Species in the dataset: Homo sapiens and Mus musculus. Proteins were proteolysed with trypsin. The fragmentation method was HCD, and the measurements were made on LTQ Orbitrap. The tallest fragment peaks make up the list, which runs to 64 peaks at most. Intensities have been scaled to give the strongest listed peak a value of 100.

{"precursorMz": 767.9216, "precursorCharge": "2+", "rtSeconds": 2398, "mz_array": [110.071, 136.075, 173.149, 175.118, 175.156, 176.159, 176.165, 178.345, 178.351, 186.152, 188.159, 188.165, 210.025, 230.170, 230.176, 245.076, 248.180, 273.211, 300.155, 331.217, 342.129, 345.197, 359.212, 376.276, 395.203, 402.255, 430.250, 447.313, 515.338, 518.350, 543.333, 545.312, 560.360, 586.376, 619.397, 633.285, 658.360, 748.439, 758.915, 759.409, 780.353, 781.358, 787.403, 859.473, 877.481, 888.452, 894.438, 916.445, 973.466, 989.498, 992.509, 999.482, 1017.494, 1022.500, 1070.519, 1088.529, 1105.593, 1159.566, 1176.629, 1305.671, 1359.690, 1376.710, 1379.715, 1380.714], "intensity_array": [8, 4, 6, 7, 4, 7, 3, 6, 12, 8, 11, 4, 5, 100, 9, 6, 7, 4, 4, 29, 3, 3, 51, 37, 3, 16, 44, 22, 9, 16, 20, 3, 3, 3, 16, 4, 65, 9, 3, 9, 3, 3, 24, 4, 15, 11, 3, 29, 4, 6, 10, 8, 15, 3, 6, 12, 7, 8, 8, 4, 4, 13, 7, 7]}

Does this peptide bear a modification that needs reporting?
Yes. Present: a TMT 6/10/11-plex tag on the N-terminus and a TMT 6/10/11-plex tag on K10.

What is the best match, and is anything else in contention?
[TMT6plex]-EALDEETAAK[TMT6plex]
How sure: confident

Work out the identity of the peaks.
376.28,y1
447.31,y2
518.35,y3
619.40,y4
748.44,y5
877.48,y6
992.51,y7
1105.59,y8
1176.63,y9
359.21,b1
430.25,b2
543.33,b3
658.36,b4
787.40,b5
916.45,b6
1017.49,b7
1088.53,b8
1159.57,b9
859.47,y6-H2O
999.48,b7-H2O
1070.52,b8-H2O
331.22,a1
402.26,a2
515.34,a3
888.45,a6
989.50,a7
758.92,precursor-H2O^2+
759.41,precursor-NH3^2+
245.08,int DE
300.16,int ALD
230.17,cleaved tag